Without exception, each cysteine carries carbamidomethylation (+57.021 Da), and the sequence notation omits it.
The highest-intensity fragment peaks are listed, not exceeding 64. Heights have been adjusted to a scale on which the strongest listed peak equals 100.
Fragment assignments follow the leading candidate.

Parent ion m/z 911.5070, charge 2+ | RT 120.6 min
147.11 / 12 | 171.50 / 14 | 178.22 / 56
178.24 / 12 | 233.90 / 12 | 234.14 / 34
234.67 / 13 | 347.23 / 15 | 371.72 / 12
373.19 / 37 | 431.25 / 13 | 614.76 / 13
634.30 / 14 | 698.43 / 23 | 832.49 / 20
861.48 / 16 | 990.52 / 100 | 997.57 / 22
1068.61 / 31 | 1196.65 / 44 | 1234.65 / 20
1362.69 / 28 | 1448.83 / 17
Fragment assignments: y1 at 147.11 | y2 at 234.14 | y3 at 347.23 | y7 at 832.49 | b6 at 698.43 | b7 at 861.48 | b7(2+) at 431.25 | b8 at 990.52 | b10 at 1234.65 | b11 at 1362.69 | internal PFQ at 373.19
Matches:
#1 RLSEVIYEPFQLLSK (firm, 99%)
Modifications: none | Formula: C85H136N20O24 | Theoretical neutral mass: 1821.0036 Da | Precursor error: -2.3 ppm | Bond coverage: 8 of 14 | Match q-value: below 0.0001 | Protein: Testis-expressed protein 2 (TEX2, Q8IWB9) | Taxon: Homo sapiens | Precursor neutral mass: 1820.999 Da | Stretches of unproven order: R1-I6, P9-F10

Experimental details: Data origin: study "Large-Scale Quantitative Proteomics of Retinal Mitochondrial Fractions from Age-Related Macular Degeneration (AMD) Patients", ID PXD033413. The sample comes from Homo sapiens. Digestion: trypsin. Tandem mass spectra were obtained on Orbitrap Fusion Lumos.